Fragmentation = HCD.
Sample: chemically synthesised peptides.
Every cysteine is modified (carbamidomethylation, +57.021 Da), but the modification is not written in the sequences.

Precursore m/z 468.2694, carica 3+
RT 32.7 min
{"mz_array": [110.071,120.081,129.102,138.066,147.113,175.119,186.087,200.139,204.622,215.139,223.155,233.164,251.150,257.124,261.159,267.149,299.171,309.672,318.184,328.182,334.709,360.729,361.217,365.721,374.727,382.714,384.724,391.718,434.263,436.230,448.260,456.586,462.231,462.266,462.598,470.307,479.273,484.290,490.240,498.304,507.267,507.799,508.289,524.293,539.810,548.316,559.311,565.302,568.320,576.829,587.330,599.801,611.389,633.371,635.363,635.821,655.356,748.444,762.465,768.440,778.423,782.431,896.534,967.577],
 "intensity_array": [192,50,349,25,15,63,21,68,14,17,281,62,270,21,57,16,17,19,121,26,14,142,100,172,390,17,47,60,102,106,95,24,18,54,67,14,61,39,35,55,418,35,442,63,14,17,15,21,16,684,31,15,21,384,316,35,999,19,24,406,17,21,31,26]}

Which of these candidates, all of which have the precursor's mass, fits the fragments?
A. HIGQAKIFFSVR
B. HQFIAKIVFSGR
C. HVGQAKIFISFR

HIGQAKIFFSVR, listed as A.

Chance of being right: 99%
Labelled peaks: 655.36 y5, 576.83 y10^2, 508.29 y4, 507.27 b5, 768.44 y6, 374.73 b7^2, 633.37 y11^2, 635.36 b6, 223.16 a2, 251.15 b2, 110.07 imm. H, 365.72 b7-18^2, 318.18 b6^2, 436.23 b4, 361.22 y3, 448.26 b8^2, 200.14 internal AK, 462.60 prec-17^3, 175.12 y1, 233.16 internal IF-28, 479.27 a5, 261.16 internal IF, 462.27 prec-18^3, 120.08 imm. F, 384.72 y6^2, 484.29 y8^2, 490.24 b5-17, 896.53 y7, 967.58 y8, 328.18 y5^2, 186.09 internal GQ, 257.12 internal GQA, 748.44 b7, 309.67 b6-17^2, 548.32 y9^2, 299.17 internal IGQ, 568.32 y10-17^2, 539.81 y9-17^2